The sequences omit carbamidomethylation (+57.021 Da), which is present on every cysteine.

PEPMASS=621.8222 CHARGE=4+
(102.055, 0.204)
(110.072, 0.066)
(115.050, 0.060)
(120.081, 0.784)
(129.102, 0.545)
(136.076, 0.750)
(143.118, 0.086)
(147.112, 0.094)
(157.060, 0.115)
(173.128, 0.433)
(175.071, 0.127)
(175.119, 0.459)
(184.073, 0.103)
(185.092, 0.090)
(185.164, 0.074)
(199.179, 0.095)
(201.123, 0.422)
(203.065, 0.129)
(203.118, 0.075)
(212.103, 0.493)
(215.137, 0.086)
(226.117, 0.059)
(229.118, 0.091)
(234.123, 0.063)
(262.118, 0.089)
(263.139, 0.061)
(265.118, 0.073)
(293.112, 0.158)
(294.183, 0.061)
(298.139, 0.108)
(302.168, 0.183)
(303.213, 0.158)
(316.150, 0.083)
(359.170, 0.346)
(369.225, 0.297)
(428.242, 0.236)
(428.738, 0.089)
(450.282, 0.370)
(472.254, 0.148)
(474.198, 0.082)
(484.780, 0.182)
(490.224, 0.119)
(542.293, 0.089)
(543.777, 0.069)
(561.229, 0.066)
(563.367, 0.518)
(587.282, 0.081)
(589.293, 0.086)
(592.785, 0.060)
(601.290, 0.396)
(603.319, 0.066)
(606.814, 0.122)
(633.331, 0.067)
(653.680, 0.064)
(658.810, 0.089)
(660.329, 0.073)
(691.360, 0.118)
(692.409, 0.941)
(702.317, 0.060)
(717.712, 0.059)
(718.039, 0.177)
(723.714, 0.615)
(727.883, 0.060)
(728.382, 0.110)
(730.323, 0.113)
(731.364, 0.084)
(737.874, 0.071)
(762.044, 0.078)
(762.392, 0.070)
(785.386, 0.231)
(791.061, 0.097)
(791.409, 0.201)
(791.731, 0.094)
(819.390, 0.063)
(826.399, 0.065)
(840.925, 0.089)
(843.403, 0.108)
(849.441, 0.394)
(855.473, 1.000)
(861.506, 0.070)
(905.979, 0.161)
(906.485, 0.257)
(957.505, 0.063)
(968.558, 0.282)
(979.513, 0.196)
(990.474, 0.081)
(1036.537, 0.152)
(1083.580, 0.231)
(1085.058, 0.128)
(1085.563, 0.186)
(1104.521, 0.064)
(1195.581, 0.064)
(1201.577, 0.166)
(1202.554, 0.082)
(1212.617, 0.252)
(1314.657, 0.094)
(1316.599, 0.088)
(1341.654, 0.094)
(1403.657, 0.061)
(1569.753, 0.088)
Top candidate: ISDPNFIKDLEEDLYELFKR
Confidence in the match: very high
PTMs: none | Molecular formula: C114H174N26O36 | Mass error: +0.5 ppm | Backbone bonds with an ion: 19 of 19 | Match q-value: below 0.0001 | Protein's organism: Mus musculus | Measured neutral mass: 2483.260 Da
Interpreted peaks: 102.055 is imm. E; 120.081 is imm. F; 136.076 is imm. Y; 173.128 is a2; 175.071 is internal SD-CO; 175.119 is y1; 201.123 is b2; 203.065 is internal SD; 212.103 is internal PN; 229.118 is internal DL; 234.123 is internal NF-CO; 262.118 is internal NF; 265.118 is internal YE-CO; 293.112 is internal YE; 298.139 is b3-H2O; 303.213 is y2; 316.150 is b3; 359.170 is internal PNF; 428.242 is y6++; 450.282 is y3; 472.254 is internal PNFI; 474.198 is internal DPNF; 484.780 is y7++; 542.293 is y8++; 563.367 is y4; 606.814 is y9++; 691.360 is y16+++; 692.409 is y5; 723.714 is y17+++; 727.883 is y11++; 762.044 is y18+++; 785.386 is y12++; 791.061 is y19+++; 840.925 is y13-NH3++; 849.441 is y13++; 855.473 is y6; 905.979 is y14++; 906.485 is y14++ isotope; 968.558 is y7; 979.513 is y15++; 1036.537 is y16++; 1083.580 is y8; 1085.058 is y17++; 1085.563 is y17++ isotope; 1195.581 is y9-NH3; 1212.617 is y9; 1341.654 is y10; 1569.753 is y12

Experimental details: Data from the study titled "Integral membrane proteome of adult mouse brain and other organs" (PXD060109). Biological source: Mus musculus. Recorded for this sample: genotype: wild type; material: skeletal muscle; extract: integral membrane fraction (carbonate-extracted); time: adult. Protease used: trypsin.